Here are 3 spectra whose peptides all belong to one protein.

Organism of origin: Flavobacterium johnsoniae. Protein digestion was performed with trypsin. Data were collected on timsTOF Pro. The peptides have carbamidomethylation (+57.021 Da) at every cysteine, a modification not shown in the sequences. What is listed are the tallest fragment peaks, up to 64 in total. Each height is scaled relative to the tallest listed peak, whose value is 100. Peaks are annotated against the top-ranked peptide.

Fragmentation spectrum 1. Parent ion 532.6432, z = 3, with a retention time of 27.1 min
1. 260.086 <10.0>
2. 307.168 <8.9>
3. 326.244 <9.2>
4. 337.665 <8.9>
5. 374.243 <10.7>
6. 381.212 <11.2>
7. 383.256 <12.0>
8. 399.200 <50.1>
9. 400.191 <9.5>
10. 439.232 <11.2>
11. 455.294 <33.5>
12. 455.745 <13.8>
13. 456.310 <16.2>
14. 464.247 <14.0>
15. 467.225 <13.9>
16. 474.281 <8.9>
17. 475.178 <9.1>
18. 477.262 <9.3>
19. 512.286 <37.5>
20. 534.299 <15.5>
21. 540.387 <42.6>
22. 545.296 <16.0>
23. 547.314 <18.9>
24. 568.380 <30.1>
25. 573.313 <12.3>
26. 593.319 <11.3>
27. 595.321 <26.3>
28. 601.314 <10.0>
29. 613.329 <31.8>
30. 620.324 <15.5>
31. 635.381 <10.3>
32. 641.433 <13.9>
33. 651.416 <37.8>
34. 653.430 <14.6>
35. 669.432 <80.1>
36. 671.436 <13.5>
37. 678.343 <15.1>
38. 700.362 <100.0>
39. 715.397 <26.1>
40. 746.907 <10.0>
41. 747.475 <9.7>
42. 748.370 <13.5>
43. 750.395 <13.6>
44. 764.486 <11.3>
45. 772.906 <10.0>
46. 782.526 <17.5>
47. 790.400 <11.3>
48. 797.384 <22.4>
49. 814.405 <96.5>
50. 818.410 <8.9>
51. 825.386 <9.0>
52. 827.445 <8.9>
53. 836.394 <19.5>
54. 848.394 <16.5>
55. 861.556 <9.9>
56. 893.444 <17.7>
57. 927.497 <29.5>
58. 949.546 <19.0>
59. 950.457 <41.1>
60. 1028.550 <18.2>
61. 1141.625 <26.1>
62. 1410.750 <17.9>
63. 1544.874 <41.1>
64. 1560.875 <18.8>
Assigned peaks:
- 399.200: y3
- 512.286: y4
- 613.329: y5
- 307.168: y5++
- 700.362: y6
- 814.405: y7
- 927.497: y8
- 464.247: y8++
- 1028.550: y9
- 1141.625: y10
- 455.294: b4
- 568.380: b5
- 669.432: b6
- 782.526: b7
- 595.321: y5-H2O
- 797.384: y7-NH3
- 651.416: b6-H2O
- 534.299: b10-NH3++
- 540.387: a5
- 641.433: a6
- 326.244: VIL internal
- 439.232: STIH internal
- 467.225: TIHD internal
Candidates:
1) NKVILTLNSTIHDK (0.99)

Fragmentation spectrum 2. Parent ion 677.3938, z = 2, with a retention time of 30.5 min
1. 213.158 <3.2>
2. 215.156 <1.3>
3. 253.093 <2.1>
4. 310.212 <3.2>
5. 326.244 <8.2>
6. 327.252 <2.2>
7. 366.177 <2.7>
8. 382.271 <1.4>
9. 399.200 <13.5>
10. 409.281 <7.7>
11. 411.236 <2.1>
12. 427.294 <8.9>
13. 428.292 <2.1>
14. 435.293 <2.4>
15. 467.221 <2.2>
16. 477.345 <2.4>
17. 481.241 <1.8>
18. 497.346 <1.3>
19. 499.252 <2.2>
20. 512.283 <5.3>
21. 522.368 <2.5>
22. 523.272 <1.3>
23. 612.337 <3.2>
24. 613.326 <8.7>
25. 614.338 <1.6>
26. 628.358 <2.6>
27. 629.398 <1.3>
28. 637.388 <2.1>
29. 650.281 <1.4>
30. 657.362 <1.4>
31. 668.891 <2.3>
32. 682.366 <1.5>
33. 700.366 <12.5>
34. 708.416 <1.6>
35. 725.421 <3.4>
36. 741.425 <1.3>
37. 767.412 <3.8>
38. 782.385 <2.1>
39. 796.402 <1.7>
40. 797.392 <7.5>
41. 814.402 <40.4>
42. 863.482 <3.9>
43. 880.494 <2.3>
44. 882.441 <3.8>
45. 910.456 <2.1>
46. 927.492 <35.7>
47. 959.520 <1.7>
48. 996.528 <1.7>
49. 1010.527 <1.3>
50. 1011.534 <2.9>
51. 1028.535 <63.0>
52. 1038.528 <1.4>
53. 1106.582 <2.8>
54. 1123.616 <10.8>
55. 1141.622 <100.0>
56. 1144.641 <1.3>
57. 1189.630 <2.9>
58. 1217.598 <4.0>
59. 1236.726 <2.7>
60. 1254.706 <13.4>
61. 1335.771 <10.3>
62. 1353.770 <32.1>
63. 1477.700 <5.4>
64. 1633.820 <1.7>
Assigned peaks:
- 399.200: y3
- 512.283: y4
- 613.326: y5
- 700.366: y6
- 814.402: y7
- 927.492: y8
- 1028.535: y9
- 1141.622: y10
- 1254.706: y11
- 213.158: b2
- 326.244: b3
- 427.294: b4
- 796.402: y7-H2O
- 797.392: y7-NH3
- 910.456: y8-NH3
- 1010.527: y9-H2O
- 1123.616: y10-H2O
- 409.281: b4-H2O
- 522.368: b5-H2O
- 637.388: b6-NH3
- 1353.770: parent
- 253.093: HD internal
- 366.177: IHD internal
Candidates:
1) VILTLNSTIHDK (0.99)

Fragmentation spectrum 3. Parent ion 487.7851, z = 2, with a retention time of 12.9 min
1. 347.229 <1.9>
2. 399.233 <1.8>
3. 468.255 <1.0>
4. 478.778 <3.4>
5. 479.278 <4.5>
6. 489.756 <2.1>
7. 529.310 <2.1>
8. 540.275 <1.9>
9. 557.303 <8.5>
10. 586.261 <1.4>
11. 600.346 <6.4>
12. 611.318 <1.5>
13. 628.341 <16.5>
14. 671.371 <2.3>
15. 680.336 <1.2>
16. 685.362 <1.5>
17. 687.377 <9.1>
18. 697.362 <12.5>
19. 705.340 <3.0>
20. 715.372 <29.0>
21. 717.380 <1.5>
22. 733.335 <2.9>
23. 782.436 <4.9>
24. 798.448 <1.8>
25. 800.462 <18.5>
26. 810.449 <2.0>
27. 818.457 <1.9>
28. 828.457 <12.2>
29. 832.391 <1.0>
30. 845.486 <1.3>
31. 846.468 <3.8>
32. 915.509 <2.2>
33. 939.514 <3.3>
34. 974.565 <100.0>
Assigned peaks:
- 347.229: y3
- 818.457: y8
- 399.233: b3
- 557.303: b5
- 628.341: b6
- 715.372: b7
- 828.457: b8
- 468.255: b4-H2O
- 540.275: b5-NH3
- 611.318: b6-NH3
- 697.362: b7-H2O
- 810.449: b8-H2O
- 529.310: a5
- 600.346: a6
- 687.377: a7
- 800.462: a8
- 478.778: parent-H2O++
- 974.565: parent
Candidates:
1) RIESAASLK (0.99)

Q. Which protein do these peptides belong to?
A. TonB-dependent receptor, plug (Fjoh_1438, A5FJZ8).

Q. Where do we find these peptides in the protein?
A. RIESAASLK (41-49), NKVILTLNSTIHDK (93-106), VILTLNSTIHDK (95-106).

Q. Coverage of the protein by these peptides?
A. The sequence coverage is 23 of 928 residues, equal to 2%.